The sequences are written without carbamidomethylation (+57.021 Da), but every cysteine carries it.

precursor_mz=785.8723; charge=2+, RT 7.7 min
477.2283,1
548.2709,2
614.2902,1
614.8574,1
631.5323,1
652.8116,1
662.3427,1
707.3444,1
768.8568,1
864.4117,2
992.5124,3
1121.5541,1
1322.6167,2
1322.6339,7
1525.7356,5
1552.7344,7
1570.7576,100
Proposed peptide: TFSNEKTNTADQSK
Chance of being right: 90%
PTMs: none
Chemical formula: C64H103N19O27
Calculated monoisotopic mass: 1569.7271 Da
Error: +1.9 ppm
Explained intensity: 10%
Backbone bonds with an ion: 6 of 13
Specificity: one end was not made by the enzyme
Ions assigned:
477.2283,1 = y4
548.2709,2 = y5
614.2902,1 = ?
614.8574,1 = ?
631.5323,1 = ?
652.8116,1 = y12-H2O^2
662.3427,1 = ?
707.3444,1 = b6
768.8568,1 = ?
864.4117,2 = y8
992.5124,3 = y9
1121.5541,1 = y10
1322.6167,2 = y12
1322.6339,7 = ?
1525.7356,5 = ?
1552.7344,7 = ?
1570.7576,100 = ?

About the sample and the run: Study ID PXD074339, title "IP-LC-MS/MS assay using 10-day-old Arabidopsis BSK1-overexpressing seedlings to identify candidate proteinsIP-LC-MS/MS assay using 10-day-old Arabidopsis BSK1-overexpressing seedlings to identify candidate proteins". The sample comes from Arabidopsis thaliana. Sample details: material: seedlings; time: 10 days; extract: anti-GFP immunoprecipitation. Proteolytic enzyme: trypsin. The mass spectrometer used was timsTOF Pro, with CID as the fragmentation method.